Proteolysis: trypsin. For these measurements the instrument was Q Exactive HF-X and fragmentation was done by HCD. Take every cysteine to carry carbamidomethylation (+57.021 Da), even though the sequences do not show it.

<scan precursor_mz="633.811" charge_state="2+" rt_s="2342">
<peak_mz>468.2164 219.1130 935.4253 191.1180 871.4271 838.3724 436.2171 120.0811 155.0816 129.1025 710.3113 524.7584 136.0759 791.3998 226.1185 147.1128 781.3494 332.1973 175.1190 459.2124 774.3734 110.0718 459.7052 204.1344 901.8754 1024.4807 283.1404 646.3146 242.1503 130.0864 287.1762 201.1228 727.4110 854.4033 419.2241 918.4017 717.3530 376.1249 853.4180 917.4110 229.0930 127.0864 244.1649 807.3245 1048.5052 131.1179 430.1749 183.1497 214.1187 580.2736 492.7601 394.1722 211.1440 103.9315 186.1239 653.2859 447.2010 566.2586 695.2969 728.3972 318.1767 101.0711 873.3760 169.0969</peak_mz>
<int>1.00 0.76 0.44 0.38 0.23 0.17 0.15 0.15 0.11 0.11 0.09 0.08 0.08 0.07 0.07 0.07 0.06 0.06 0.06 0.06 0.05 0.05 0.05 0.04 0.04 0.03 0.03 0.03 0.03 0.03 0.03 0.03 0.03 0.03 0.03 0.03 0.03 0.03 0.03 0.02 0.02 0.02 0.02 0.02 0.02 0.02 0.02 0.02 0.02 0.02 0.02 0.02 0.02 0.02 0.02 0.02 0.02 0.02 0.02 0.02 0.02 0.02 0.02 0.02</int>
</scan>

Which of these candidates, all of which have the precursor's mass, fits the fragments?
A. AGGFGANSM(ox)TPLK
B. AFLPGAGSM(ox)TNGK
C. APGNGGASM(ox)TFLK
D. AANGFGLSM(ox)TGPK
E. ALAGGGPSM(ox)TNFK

(B)

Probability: 99%
Ion assignments:
468.2164  y10 2+
219.1130  b2
935.4253  y10
191.1180  a2
871.4271  y10-CH4SO
838.3724  y9
436.2171  y10-CH4SO 2+
120.0811  F immonium
155.0816  int(PG)
129.1025  y1-H2O
710.3113  y7
524.7584  y11 2+
226.1185  int(PGA)
147.1128  y1
781.3494  y8
332.1973  b3
459.2124  y10-H2O 2+
774.3734  y9-CH4SO
459.7052  y10-NH3 2+
204.1344  y2
283.1404  int(PGAG)
646.3146  y7-CH4SO
130.0864  y1-NH3
419.2241  y4
918.4017  y10-NH3
717.3530  y8-CH4SO
917.4110  y10-H2O
127.0864  int(PG-CO)
1048.5052  y11
183.1497  int(LP-CO)
492.7601  y11-CH4SO 2+
211.1440  int(LP)
186.1239  y2-H2O
653.2859  y6
566.2586  y5
318.1767  y3